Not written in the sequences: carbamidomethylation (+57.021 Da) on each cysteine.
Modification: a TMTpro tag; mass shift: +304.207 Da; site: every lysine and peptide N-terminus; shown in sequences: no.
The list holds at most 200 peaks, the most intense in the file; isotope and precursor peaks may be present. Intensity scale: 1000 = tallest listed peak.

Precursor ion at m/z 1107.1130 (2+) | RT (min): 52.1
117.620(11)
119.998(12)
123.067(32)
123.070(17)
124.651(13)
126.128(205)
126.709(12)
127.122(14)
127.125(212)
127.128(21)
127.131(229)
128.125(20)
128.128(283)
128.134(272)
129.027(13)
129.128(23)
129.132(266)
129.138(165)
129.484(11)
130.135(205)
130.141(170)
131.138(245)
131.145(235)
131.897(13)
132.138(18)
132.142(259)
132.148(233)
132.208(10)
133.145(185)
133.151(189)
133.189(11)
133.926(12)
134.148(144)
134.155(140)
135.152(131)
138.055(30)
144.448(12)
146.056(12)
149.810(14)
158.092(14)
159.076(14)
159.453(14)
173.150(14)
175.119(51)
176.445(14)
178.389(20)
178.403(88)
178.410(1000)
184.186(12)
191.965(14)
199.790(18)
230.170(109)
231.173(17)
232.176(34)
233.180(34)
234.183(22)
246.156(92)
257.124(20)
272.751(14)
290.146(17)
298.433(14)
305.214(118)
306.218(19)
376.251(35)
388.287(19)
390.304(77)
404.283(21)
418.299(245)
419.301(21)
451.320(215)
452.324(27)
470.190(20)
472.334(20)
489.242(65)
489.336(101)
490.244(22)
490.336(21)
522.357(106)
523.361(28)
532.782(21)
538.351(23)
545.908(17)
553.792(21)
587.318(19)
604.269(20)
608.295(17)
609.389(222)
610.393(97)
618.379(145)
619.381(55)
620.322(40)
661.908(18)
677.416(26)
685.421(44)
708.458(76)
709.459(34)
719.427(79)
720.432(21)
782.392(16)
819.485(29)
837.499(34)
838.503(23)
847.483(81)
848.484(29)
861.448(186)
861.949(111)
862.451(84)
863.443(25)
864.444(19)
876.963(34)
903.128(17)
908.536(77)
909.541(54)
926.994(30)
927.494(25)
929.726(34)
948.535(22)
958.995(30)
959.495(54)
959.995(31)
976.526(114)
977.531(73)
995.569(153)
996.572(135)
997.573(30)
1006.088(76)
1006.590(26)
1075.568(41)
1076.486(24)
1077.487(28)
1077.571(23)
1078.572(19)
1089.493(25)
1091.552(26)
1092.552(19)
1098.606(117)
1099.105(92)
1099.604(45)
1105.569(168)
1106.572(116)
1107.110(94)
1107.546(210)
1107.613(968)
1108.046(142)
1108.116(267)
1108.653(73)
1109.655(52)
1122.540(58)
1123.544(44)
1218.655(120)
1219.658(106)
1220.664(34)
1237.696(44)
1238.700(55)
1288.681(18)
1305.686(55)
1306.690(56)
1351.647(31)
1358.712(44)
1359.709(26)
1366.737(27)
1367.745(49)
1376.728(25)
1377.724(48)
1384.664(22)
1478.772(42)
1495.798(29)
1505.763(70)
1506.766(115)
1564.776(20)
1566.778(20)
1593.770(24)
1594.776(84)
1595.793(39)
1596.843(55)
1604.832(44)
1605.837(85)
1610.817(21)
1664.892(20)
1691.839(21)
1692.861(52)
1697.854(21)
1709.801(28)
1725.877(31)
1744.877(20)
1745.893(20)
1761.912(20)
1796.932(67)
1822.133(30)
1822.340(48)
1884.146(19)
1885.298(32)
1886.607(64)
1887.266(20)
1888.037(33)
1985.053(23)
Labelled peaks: 128.128 tag reporter; 128.134 tag reporter; 129.132 tag reporter; 132.142 tag reporter; 131.138 tag reporter; 418.299 b_1; 131.145 tag reporter; 132.148 tag reporter; 127.131 tag reporter; 609.389 y_3; 451.320 y_1; 127.125 tag reporter; 126.128 tag reporter; 130.135 tag reporter; 133.151 tag reporter; 133.145 tag reporter; 130.141 tag reporter; 129.138 tag reporter; 995.569 y_7; 618.379 b_3; 134.148 tag reporter; 134.155 tag reporter; 996.572 y_7 iso1; 135.152 tag reporter; 1218.655 b_8; 305.214 whole tag; 1098.606 prec-NH3^2; 1506.766 b_11 iso1; 976.526 b_6; 522.357 y_2; 1219.658 b_8 iso1; 489.336 b_2; 610.393 y_3 iso1; 1107.110 prec^2; 1099.105 prec-NH3^2 iso1; 847.483 b_5; 719.427 b_4; 390.304 a_1; 908.536 y_6; 708.458 y_4; 977.531 b_6 iso1; 1505.763 b_11; 1306.690 b_9 iso1; 619.381 b_3 iso1; 1238.700 y_9 iso1; 1305.686 b_9; 909.541 y_6 iso1; 959.495 b_6-NH3; 1099.604 prec-NH3^2 iso2; 1237.696 y_9; 1604.832 b_12; 1358.712 b_10-H2O; 837.499 y_5; 709.459 y_4 iso1; 1220.664 b_8 iso2; 997.573 y_7 iso2; 848.484 b_5 iso1; 819.485 y_5-H2O; 523.361 y_2 iso1; 1366.737 y_10; 452.324 y_1 iso1; 1359.709 b_10-H2O iso1; 1376.728 b_10; 838.503 y_5 iso1; 129.128 tag reporter; 948.535 a_6; 720.432 b_4 iso1; 419.301 b_1 iso1; 127.128 tag reporter; 490.336 b_2 iso1; 128.125 tag reporter; 306.218 whole tag iso1; 132.138 tag reporter; 127.122 tag reporter
Candidate: LAETQEEISAEVSAK (almost certain)
Modified residues: only the fixed ones
Theoretical neutral mass: 2212.2084 Da
Mass error: +1.4 ppm
Explained intensity: 54%
Backbone bonds with an ion: 13 of 14
Protein match: Putative RNA-binding protein Luc7-like 1 (LUC7L, Q9NQ29)
Precursor neutral mass: 2212.211 Da
Order taken from the database: E7-I8

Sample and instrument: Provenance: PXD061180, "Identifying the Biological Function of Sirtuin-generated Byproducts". Biological source: Homo sapiens. Sample conditions: strain: HCT116; material: cell lysate; extract: soluble fraction after 48-58 °C heat gradient; multiplexed treatments: water control, O-acetyl-ADP-ribose, ADP-ribose, nicotinamide, NAD, AMP (1 mM each). Cleavage enzyme: trypsin. The peptide ions were fragmented by HCD; the mass spectrometer was Orbitrap Fusion Lumos.